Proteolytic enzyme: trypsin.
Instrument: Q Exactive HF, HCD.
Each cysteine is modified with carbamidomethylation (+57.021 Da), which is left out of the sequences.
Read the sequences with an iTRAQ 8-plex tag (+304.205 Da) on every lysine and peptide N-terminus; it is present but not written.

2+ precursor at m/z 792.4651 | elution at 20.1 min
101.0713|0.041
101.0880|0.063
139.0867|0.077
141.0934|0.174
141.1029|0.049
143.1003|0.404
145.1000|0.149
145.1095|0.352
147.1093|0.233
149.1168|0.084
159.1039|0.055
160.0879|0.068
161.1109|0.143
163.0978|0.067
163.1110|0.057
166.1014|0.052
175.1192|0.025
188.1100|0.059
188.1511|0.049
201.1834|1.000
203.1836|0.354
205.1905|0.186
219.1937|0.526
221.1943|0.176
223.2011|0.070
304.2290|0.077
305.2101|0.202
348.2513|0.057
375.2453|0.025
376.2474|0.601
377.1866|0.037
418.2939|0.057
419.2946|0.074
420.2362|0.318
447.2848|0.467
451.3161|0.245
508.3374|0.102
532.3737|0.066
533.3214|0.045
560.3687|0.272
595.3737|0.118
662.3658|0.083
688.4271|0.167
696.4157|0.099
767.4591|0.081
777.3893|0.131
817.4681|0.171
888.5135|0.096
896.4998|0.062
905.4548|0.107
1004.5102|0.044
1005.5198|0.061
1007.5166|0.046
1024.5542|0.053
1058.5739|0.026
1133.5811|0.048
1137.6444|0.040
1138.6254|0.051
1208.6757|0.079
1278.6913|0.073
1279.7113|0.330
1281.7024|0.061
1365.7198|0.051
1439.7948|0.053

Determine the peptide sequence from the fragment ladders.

With m/z 792.4651 and charge 2+, the precursor has a neutral mass of 1582.916 Da.

y series, C-terminal end first, starting from the mass of water plus a proton (19.018):
y1 451.3161: +432.2983 = K(+304.21)
y2 508.3374: +57.0213 = G
y3 595.3737: +87.0363 = S
y4 696.4157: +101.0420 = T
y5 767.4591: +71.0434 = A
y6 896.4998: +129.0407 = E
y7 1024.5542: +128.0544 = Q
y8 1137.6444: +113.0902 = L/I
y9 1208.6757: +71.0313 = A
Intact peptide (MH+) less the final y ion: 375.25 = A with the terminal +304.21

b series | from N-terminus | start H+ (1.007):
b1 376.2474: +375.2401 = A with the terminal +304.21
b2 447.2848: +71.0374 = A
b3 560.3687: +113.0839 = L/I
b4 688.4271: +128.0584 = Q
b5 817.4681: +129.0410 = E
b6 888.5135: +71.0454 = A

Match = AALQEATSGK, mass (calc.) = 1582.914 Da. Caveat: nothing in these steps tells L from I.

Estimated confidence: 0.99
Interpreted peaks:
101.0713: Imm-Q
305.2101: intact tag
348.2513: a1
376.2474: b1
419.2946: a2
447.2848: b2
451.3161: y1
508.3374: y2
532.3737: a3
560.3687: b3
595.3737: y3
688.4271: b4
696.4157: y4
767.4591: y5
817.4681: b5
888.5135: b6
896.4998: y6
1024.5542: y7
1058.5739: b8-H2O
1137.6444: y8
1208.6757: y9